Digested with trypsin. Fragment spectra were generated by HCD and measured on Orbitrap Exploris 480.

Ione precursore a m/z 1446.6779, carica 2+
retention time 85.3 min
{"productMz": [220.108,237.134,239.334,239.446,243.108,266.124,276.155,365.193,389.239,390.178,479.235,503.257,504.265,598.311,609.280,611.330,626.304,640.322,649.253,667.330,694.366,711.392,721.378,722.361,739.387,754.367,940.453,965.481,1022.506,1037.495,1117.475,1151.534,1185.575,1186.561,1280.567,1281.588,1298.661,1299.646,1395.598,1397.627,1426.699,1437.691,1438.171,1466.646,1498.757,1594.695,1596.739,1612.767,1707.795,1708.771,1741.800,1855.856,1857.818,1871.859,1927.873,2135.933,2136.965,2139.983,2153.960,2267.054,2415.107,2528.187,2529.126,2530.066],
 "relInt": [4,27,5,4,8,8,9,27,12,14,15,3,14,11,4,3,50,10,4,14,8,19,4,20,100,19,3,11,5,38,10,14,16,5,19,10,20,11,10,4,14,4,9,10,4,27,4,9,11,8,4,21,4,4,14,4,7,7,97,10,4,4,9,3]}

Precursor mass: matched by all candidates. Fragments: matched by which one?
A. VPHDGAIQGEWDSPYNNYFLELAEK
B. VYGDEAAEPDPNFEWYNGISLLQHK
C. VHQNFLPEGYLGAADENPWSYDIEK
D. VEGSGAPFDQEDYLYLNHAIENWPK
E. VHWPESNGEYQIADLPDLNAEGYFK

Option: C; peptide: VHQNFLPEGYLGAADENPWSYDIEK.

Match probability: 99%
Peak identities: 237.134 = b2+; 243.108 = internal QN; 266.124 = internal HQ; 276.155 = y2+; 365.193 = b3+; 389.239 = y3+; 390.178 = internal QNF; 479.235 = b4+; 504.265 = y4+; 598.311 = a5+; 609.280 = b5-NH3+; 626.304 = b5+; 667.330 = y5+; 711.392 = a6+; 721.378 = b6-H2O+; 722.361 = b6-NH3+; 739.387 = b6+; 754.367 = y6+; 940.453 = y7+; 965.481 = b8+; 1022.506 = b9+; 1037.495 = y8+; 1151.534 = y9+; 1185.575 = b10+; 1280.567 = y10+; 1298.661 = b11+; 1395.598 = y11+; 1426.699 = b13+; 1437.691 = parent-H2O++; 1438.171 = parent-NH3++; 1466.646 = y12+; 1594.695 = y14+; 1612.767 = b15+; 1707.795 = y15+; 1741.800 = b16+; 1855.856 = b17+; 1927.873 = y17+; 2135.933 = y19-H2O+; 2136.965 = y19-NH3+; 2153.960 = y19+; 2267.054 = y20+; 2528.187 = y22+